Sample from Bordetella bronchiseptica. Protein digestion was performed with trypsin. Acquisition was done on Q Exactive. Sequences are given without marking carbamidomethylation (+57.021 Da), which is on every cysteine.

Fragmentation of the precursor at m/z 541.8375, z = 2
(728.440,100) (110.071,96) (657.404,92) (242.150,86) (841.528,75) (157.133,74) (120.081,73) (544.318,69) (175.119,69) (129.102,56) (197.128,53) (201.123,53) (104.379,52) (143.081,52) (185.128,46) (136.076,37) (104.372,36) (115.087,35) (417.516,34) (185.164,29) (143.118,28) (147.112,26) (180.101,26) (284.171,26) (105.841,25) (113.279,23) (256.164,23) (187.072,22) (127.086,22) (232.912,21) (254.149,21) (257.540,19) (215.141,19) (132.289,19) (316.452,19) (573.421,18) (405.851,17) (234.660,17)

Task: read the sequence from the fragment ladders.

Neutral mass 1081.660 Da (precursor m/z 541.8375, 2+).

From a start of water plus a proton (19.018), the y ions read from the C-terminal end:
y1 175.119: +156.101 = R
y? 544.318: +369.199 = residues left unassigned
y? 657.404: +113.086 = L/I
y? 728.440: +71.036 = A
y? 841.528: +113.088 = L/I
From the last y ion to the whole peptide (MH+): 241.14 = a gap that fits L/I + Q (order open)

b ladder as read from the N-terminus, with a proton (1.007) as the base:
b2 143.081: +142.074 = perhaps A + A
b3 242.150: +99.069 = V

Reading, N- to C-terminus: [142.074]VLAL[369.199]R (unresolved stretches are given as masses). Read L as L or I.

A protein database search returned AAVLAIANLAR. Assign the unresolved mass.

AA weighs 142.074, for the gap of 142.074.
ANLA weighs 369.201, for the gap of 369.199.
The whole peptide comes to 1081.661 Da, against 1081.660 measured.

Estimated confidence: 99%
Identified fragments: a2 = 115.087, b2 = 143.081, y1 = 175.119, b3 = 242.150, internal-AIA = 256.164, y5 = 544.318, y6 = 657.404, y7 = 728.440, y8 = 841.528